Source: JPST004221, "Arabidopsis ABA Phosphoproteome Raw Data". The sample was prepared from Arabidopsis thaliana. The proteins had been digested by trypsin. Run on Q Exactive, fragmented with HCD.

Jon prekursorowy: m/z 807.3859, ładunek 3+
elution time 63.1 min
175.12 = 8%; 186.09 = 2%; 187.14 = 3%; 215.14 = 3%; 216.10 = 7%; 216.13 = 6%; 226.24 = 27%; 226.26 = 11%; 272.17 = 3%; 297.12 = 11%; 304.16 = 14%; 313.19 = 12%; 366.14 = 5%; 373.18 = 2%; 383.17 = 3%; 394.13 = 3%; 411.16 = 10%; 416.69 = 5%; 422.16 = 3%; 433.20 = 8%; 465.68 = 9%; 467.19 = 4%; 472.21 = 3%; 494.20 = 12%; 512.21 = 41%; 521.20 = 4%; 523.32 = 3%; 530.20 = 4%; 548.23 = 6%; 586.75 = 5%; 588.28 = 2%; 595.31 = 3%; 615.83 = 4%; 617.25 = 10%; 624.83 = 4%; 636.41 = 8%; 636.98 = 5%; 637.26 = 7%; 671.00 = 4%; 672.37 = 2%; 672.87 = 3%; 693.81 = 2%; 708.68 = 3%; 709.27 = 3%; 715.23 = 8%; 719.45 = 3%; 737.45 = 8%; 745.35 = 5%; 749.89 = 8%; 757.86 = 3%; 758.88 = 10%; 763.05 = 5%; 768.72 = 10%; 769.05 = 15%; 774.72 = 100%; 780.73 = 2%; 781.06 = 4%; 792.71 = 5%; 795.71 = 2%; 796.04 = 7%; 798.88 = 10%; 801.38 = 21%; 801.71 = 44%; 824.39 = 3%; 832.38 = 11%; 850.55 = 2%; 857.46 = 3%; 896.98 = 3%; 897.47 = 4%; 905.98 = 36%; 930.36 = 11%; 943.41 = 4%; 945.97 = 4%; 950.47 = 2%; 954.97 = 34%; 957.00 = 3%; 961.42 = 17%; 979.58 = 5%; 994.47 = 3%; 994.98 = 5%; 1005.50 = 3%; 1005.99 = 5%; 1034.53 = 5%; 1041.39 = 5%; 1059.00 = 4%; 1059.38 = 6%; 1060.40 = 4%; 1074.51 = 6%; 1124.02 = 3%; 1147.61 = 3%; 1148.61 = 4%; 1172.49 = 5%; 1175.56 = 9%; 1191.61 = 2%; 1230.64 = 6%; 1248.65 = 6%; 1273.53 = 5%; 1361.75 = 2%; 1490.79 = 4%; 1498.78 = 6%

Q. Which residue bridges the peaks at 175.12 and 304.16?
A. Spacing 129.04 -> glutamate (E), residue mass 129.04.

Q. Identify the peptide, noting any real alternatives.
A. {"[-17.0265]-QGQNTPSKPLLTIESKS[+79.9663]DEER": 0.99}

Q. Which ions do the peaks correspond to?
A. 175.12 y1; 186.09 internal-GQ; 187.14 internal-LT-CO; 215.14 internal-LT; 216.10 internal-NT; 216.13 internal-SK; 297.12 b3; 304.16 y2; 313.19 internal-PSK; 373.18 y6-H3PO4 2+; 383.17 a4; 394.13 b4-NH3; 411.16 b4; 416.69 y7-H3PO4 2+; 422.16 y6 2+; 433.20 y3; 465.68 y7 2+; 494.20 b5-H2O; 512.21 b5; 521.20 y8-H2O 2+; 523.32 internal-PSKPL; 530.20 y8 2+; 548.23 y4; 586.75 y9 2+; 588.28 y10-H3PO4 2+; 615.83 b12-H2O 2+; 617.25 y5-H3PO4; 624.83 b12 2+; 636.41 internal-PSKPLL; 637.26 y10 2+; 672.37 b13-H2O 2+; 672.87 b13-H2O 2+ isotope; 693.81 y11 2+; 708.68 y18 3+; 715.23 y5; 745.35 y6-H3PO4; 749.89 y13-H3PO4 2+; 774.72 p-H3PO4 3+; 798.88 y13 2+; 801.38 p-H2O 3+; 801.71 p-NH3 3+; 824.39 b8; 832.38 y7-H3PO4; 857.46 y15-H3PO4 2+; 905.98 y16-H3PO4 2+; 930.36 y7; 945.97 y16-H2O 2+; 954.97 y16 2+; 961.42 y8-H3PO4; 994.47 b18 2+; 994.98 b18 2+ isotope; 1005.50 y17 2+; 1005.99 y17 2+ isotope; 1034.53 b10; 1041.39 y8-H2O; 1059.00 b19 2+; 1074.51 y9-H3PO4; 1147.61 b11; 1148.61 b11 isotope; 1172.49 y9; 1175.56 y10-H3PO4; 1230.64 b12-H2O; 1248.65 b12; 1273.53 y10; 1361.75 b13; 1490.79 b14; 1498.78 y13-H3PO4